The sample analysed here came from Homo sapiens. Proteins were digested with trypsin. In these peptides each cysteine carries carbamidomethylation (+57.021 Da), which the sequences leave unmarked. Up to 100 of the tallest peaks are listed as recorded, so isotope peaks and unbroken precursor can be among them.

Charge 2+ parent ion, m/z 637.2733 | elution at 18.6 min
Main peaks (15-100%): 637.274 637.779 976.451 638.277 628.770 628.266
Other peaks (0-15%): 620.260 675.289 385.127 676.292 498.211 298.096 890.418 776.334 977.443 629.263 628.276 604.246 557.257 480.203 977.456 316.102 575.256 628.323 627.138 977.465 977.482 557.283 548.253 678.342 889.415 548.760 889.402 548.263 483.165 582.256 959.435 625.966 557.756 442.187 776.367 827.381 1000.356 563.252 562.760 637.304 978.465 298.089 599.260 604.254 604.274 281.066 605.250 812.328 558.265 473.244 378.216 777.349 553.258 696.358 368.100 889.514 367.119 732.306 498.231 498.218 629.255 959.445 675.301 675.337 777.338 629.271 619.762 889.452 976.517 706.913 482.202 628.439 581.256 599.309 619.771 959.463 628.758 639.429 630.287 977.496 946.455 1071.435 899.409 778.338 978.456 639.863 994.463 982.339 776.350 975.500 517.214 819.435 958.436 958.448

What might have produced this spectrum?
#1 CHSLTASY(+79.97)VR [99%]

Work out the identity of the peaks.
298.096 b2; 367.119 b3-18; 385.127 b3; 480.203 b4-18; 498.211 b4; 517.214 y3; 548.253 y9-18^2+; 548.760 y9-18^2+ iso1; 557.257 y9^2+; 557.756 y9^2+ iso1; 581.256 b5-18; 599.260 b5; 604.246 y4; 605.250 y4 iso1; 628.266 precursor-18^2+; 628.758 precursor-17^2+; 629.255 precursor-17^2+ iso1; 637.274 precursor^2+; 637.779 precursor^2+ iso1; 638.277 precursor^2+ iso2; 675.289 y5; 676.292 y5 iso1; 776.334 y6; 777.338 y6 iso1; 778.338 y6 iso2; 889.415 y7; 958.436 y8-18; 959.435 y8-17; 976.451 y8; 977.456 y8 iso1; 982.339 b8-18; 1000.356 b8

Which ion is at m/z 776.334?
The signal at m/z 776.334 is annotated y6: the last 6 residues (TASYVR), charge 1+.

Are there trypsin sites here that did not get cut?
Zero missed sites.

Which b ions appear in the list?
b2, b3, b4, b5 and b8.

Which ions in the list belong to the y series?
y3, y4, y5, y6, y7, y8 and y9.